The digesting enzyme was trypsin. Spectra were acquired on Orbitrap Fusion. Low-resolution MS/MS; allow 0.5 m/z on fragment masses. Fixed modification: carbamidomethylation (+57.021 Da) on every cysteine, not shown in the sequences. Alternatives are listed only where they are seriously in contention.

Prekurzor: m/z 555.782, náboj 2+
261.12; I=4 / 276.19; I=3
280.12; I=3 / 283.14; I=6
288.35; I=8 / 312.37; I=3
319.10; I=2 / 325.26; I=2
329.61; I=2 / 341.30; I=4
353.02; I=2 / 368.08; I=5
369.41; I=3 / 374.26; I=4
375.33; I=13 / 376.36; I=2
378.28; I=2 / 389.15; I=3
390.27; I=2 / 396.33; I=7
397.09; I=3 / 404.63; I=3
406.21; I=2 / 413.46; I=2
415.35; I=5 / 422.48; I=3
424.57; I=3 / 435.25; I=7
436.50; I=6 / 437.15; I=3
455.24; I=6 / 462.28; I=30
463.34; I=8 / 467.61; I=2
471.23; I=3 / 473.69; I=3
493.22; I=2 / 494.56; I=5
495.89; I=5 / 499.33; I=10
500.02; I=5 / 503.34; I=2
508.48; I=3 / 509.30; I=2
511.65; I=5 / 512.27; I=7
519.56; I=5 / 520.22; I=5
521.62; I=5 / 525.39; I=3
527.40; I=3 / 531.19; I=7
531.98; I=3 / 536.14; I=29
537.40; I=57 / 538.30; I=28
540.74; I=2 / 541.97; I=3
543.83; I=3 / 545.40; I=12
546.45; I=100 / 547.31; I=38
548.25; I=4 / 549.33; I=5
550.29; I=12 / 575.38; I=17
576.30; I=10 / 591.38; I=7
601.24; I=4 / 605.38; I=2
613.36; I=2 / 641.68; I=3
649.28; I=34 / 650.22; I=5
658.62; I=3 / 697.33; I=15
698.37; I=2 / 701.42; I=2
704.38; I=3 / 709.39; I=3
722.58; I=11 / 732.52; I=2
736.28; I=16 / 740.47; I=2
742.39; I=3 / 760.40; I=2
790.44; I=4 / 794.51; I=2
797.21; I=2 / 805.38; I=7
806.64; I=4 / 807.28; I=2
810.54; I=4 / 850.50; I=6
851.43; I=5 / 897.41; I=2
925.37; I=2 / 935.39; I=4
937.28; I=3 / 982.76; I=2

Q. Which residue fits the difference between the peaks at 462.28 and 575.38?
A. The distance between the peaks is 113.10, which fits the residue mass of leucine or isoleucine (L/I), 113.08.

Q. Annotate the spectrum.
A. {"546.45": "prec-H2O++", "649.28": "b5", "462.28": "y4", "536.14": "b4", "575.38": "y5", "736.28": "b6", "375.33": "y3", "722.58": "y6", "499.33": "y8++", "463.34": "y4 13C", "805.38": "b7-H2O", "850.50": "y7", "650.22": "b5 13C", "261.12": "b2", "704.38": "y6-H2O", "389.15": "b3", "376.36": "y3 13C"}

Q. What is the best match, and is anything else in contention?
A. [+42.0106]-AM[+15.9949]QFLSSLR [95%]